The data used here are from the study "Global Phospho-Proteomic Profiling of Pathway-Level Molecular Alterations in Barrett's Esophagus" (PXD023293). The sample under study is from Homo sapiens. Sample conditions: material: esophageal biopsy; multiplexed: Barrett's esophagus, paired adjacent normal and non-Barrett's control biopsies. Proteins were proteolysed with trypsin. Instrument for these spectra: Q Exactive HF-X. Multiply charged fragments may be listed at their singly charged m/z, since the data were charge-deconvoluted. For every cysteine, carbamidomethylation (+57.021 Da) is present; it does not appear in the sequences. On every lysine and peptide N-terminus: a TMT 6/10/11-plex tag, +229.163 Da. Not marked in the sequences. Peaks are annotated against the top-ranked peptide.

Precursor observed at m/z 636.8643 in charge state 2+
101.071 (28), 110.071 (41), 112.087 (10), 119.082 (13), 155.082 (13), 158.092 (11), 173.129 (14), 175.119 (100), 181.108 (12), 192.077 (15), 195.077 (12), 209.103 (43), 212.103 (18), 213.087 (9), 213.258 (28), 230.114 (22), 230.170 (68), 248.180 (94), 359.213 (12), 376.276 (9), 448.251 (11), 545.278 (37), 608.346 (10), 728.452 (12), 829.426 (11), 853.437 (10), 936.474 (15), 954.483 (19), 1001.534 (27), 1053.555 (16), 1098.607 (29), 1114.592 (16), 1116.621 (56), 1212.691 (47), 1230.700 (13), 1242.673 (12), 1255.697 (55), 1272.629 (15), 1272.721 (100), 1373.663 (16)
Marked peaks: 175.12 (y1 +R), 728.45 (y6), 359.21 (b1 +E), 545.28 (b3 +AD), 829.43 (b6 +ING), 1098.61 (b8 +LR), 158.09 (y1-NH3), 1272.72 (parent), 112.09 (immonium R-NH3), 230.17 (whole tag)
Potential peptides:
- EADINGLRR [90%]
- EADLNGLRR [5%]
I/L variants: identical fragment masses.
Mods: only the fixed ones
Formula: C50[13C]4H94N17[15N]O17
Calculated monoisotopic mass: 1271.7149 Da
Error: -0.7 ppm
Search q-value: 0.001
Peptide ends: one end was not made by the enzyme